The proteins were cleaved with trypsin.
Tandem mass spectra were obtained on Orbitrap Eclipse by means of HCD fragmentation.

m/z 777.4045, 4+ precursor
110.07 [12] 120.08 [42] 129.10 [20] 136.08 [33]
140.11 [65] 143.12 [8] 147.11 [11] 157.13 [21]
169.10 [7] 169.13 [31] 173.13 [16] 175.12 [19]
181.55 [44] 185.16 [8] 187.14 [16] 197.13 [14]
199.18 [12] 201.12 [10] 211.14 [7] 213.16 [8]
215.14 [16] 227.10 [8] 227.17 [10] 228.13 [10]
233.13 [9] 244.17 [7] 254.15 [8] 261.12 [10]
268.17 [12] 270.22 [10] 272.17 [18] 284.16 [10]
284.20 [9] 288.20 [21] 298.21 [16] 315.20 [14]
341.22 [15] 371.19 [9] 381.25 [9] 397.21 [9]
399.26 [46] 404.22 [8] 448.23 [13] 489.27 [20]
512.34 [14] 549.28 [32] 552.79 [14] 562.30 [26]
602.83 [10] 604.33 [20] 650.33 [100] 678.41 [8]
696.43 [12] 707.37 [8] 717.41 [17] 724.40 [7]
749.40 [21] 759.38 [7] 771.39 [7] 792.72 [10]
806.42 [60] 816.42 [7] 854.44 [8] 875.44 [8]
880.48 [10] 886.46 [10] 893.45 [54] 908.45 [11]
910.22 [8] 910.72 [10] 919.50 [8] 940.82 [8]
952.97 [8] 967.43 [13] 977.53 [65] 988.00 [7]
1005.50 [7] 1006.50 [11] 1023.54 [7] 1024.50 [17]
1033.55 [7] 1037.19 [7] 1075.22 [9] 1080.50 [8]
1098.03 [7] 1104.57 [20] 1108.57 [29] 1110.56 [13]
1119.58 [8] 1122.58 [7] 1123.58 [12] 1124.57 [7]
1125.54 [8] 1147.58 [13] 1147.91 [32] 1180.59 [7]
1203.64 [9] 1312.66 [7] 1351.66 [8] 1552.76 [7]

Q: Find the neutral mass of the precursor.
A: It comes to 3105.589 Da, via (m/z − 1.00728) × 4.

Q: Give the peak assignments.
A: 110.07 -> imm. H | 136.08 -> imm. Y | 175.12 -> y1 | 187.14 -> a2 | 197.13 -> b2-H2O | 215.14 -> b2 | 288.20 -> y2 | 381.25 -> b3-H2O | 399.26 -> b3 | 448.23 -> y3 | 512.34 -> b4 | 549.28 -> y4 | 650.33 -> y5 | 696.43 -> b6-H2O | 749.40 -> y6 | 806.42 -> y7 | 875.44 -> y8-H2O | 893.45 -> y8 | 988.00 -> y18++ | 1024.50 -> y9 | 1033.55 -> b19-NH3++ | 1098.03 -> y20++ | 1125.54 -> y10

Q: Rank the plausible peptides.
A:
  TLK(prop)LTTPTYGDLNHLVSATMSGVTTC(cam)LR, probability 0.90

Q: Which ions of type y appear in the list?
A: y1, y2, y3, y4, y5, y6, y7, y8, y9, y10, y18 and y20.